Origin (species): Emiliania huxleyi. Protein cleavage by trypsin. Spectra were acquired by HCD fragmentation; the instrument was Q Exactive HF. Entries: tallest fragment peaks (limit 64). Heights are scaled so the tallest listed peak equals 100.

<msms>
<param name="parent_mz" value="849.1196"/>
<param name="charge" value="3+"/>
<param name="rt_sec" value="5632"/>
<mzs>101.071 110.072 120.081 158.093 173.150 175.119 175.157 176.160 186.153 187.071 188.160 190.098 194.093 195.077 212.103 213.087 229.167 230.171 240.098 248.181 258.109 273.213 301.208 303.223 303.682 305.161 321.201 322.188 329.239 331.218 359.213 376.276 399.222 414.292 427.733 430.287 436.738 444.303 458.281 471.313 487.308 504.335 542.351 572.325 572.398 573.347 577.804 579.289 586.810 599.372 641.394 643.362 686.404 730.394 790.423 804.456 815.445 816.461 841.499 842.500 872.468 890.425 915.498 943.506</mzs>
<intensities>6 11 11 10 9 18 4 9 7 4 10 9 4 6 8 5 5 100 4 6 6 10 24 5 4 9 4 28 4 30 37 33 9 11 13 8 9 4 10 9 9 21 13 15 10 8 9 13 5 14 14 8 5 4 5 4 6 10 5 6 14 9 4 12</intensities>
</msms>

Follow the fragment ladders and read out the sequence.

Precursor m/z 849.1196, charge 3+, neutral mass 2544.337 Da.

y series (read from the C-terminus; start 19.018, water plus a proton):
y1 376.276: +357.258 = K(+229.16)
y2 504.335: +128.059 = Q
y3 641.394: +137.059 = H
y4 804.456: +163.062 = Y
From the final y ion to the full peptide (MH+): 1740.89 = residues not identified by this step

We read the b series from the N-terminus, starting from a proton (1.007):
b1 301.208: +300.201 = A with the terminal +229.16
b2 414.292: +113.084 = L/I
b3 471.313: +57.021 = G
b4 542.351: +71.038 = A
b5 599.372: +57.021 = G
b6 686.404: +87.032 = S
b7 815.445: +129.041 = E
b8 872.468: +57.023 = G
b9 943.506: +71.038 = A

b 943.506 plus y 804.456 differs from the neutral mass plus two protons by 798.39 = residues not identified by this step

That gives (+229.16)-ALGAGSEGA{798.39}YHQK(+229.16); these steps do not settle the rest. L = Leu or Ile.

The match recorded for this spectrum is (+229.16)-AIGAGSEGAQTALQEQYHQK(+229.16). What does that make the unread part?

798.39: QTALQEQ, 798.387 by calculation
Peptide mass: 2544.334 Da (calculated).

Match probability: 0.99
Peak identities: y(1) at 376.276 | y(2) at 504.335 | y(3) at 641.394 | y(3)(2+) at 321.201 | y(4) at 804.456 | b(1) at 301.208 | b(2) at 414.292 | b(3) at 471.313 | b(4) at 542.351 | b(5) at 599.372 | b(6) at 686.404 | b(7) at 815.445 | b(8) at 872.468 | b(9) at 943.506 | y(2)-NH3 at 487.308 | y(5)-NH3 at 915.498 | a(1) at 273.213 | int EGA-H2O at 240.098 | int EGA at 258.109 | imm. Q at 101.071 | imm. H at 110.072 | cleaved tag at 230.171